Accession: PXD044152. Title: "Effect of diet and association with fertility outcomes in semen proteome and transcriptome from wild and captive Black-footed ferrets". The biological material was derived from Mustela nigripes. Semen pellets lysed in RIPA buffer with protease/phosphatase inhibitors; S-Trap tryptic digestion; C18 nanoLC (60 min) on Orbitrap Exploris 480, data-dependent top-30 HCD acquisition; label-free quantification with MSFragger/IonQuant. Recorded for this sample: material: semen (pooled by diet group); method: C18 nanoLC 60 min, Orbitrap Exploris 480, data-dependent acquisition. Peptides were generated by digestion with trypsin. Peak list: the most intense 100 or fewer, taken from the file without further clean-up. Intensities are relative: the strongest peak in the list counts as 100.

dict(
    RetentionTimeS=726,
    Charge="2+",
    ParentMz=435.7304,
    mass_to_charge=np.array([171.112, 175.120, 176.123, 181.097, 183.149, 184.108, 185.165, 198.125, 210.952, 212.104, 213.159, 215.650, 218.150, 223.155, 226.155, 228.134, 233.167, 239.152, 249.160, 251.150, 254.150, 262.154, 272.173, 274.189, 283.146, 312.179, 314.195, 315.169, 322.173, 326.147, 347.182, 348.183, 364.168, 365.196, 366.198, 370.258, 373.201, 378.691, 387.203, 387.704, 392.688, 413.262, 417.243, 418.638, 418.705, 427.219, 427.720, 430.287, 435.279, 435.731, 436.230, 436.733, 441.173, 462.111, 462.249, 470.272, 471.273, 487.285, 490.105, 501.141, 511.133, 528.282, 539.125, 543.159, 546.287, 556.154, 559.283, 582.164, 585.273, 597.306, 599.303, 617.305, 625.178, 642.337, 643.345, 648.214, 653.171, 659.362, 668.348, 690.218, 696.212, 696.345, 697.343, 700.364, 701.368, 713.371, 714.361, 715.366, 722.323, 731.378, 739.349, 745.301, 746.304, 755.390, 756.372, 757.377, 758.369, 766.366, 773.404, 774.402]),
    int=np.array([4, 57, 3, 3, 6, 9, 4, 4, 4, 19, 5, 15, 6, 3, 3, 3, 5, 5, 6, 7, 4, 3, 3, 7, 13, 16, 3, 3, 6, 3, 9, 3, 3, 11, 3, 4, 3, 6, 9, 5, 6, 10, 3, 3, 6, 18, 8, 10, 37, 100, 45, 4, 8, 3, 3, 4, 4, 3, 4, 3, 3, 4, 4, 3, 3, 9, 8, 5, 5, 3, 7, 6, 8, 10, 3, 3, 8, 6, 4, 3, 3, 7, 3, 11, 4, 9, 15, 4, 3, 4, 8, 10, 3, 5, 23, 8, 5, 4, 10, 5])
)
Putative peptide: PNNDVRR
Posterior probability: 90%
Theoretical neutral mass: 869.4468 Da | Share of listed intensity explained: 49% | Neutral mass: 869.446 Da | Termini: one end was not made by the enzyme | Order not shown by the fragments: V5-R6
Ion assignments: 175.12 [y1] | 176.12 [y1 isotope] | 184.11 [a2] | 212.10 [b2] | 314.20 [y2-NH3] | 326.15 [b3] | 378.69 [y6-NH3²⁺] | 387.20 [y6²⁺] | 387.70 [y6²⁺ isotope] | 413.26 [y3-NH3] | 427.22 [prec-NH3²⁺] | 427.72 [prec-NH3²⁺ isotope] | 430.29 [y3] | 435.73 [prec²⁺] | 436.23 [prec²⁺ isotope] | 436.73 [prec²⁺ 2nd isotope] | 441.17 [b4] | 642.34 [y5-NH3] | 643.35 [y5-NH3 isotope] | 659.36 [y5] | 668.35 [a6] | 696.35 [b6] | 697.34 [b6 isotope] | 755.39 [y6-H2O] | 756.37 [y6-NH3] | 757.38 [y6-NH3 isotope] | 773.40 [y6] | 774.40 [y6 isotope]